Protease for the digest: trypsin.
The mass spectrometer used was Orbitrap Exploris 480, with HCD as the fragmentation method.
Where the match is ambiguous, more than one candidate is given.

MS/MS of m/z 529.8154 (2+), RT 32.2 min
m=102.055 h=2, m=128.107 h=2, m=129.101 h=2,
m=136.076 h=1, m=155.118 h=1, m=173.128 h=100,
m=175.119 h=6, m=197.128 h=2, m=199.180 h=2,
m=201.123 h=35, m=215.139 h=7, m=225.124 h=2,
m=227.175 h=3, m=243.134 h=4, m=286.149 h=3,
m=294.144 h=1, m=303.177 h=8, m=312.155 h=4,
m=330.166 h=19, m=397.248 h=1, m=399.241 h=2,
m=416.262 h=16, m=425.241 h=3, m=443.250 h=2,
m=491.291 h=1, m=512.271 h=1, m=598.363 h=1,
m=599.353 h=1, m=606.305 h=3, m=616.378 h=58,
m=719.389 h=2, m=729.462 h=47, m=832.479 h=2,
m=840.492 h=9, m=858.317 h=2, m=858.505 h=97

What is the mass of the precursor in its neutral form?
The neutral mass is 1057.616 Da, from (m/z − 1.00728) × 2.

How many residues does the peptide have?
Its length is 9 residues.

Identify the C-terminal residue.
It is arginine (R).

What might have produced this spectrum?
1. SIELSLLQR | 0.99

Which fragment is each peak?
immonium E at 102.055, a2 at 173.128, y1 at 175.119, internal LL-CO at 199.180, b2 at 201.123, internal IE-CO at 215.139, internal IE-H2O at 225.124, internal LL at 227.175, internal IE at 243.134, y2-NH3 at 286.149, y2 at 303.177, b3-H2O at 312.155, b3 at 330.166, y3 at 416.262, b4-H2O at 425.241, b4 at 443.250, b5-H2O at 512.271, y5-H2O at 598.363, y5-NH3 at 599.353, y5 at 616.378, y6 at 729.462, y7-H2O at 840.492, y7 at 858.505

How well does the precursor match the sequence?
Error in ppm: +2.9 (calculated m/z 529.8139).

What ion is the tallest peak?
mz=173.128; ion=a2; description=the first 2 residues (SI), charge 1+, minus CO

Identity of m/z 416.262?
m/z 416.262 represents y3, namely the last 3 residues (LQR), charge 1+.

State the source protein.
Pyrophosphate--fructose 6-phosphate 1-phosphotransferase (pfp, B2UM45), residues 290 to 298.